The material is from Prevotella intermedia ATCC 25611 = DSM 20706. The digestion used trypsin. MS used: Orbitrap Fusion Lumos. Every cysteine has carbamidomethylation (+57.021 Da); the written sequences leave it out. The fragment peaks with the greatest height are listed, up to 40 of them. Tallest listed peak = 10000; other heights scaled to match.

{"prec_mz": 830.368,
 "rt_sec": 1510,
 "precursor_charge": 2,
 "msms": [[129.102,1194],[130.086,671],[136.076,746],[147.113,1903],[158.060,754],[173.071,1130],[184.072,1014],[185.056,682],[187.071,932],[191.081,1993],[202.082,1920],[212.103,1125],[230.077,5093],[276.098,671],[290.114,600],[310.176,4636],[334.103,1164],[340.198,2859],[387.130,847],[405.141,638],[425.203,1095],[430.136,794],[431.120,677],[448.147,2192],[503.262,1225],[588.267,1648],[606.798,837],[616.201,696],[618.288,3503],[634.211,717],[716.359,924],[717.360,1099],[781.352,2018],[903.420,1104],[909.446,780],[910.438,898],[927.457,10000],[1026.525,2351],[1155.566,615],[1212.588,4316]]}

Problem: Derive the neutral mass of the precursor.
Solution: 1658.721 Da, the result of (m/z minus 1.00728) times 2.

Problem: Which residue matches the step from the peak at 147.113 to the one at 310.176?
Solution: The residue mass of tyrosine (Y) is 163.063, which matches the gap of 163.063.

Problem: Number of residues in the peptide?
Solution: Number of residues: 13.

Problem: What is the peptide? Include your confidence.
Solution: NDW(+31.99)GEVPNKYDYK - probable

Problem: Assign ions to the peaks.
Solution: {"y1": 147.113, "y2": 310.176, "y3": 425.203, "y4": 588.267, "y5": 716.359, "y7": 927.457, "y8": 1026.525, "y9": 1155.566, "y10": 1212.588, "y10²⁺": 606.798, "b2": 230.077, "b3": 448.147, "b5": 634.211, "y1-H2O": 129.102, "y1-NH3": 130.086, "y7-H2O": 909.446, "y7-NH3": 910.438, "b3-H2O": 430.136, "b3-NH3": 431.120, "b5-H2O": 616.201, "a2": 202.082, "internal GE": 187.071, "internal PN": 212.103, "internal W(+31.99)G": 276.098, "internal DW(+31.99)": 334.103, "internal PNK": 340.198, "internal W(+31.99)GE-H2O": 387.130, "internal W(+31.99)GE": 405.141, "internal PNKY": 503.262, "internal PNKYD": 618.288, "internal PNKYDY": 781.352, "Imm-Y": 136.076}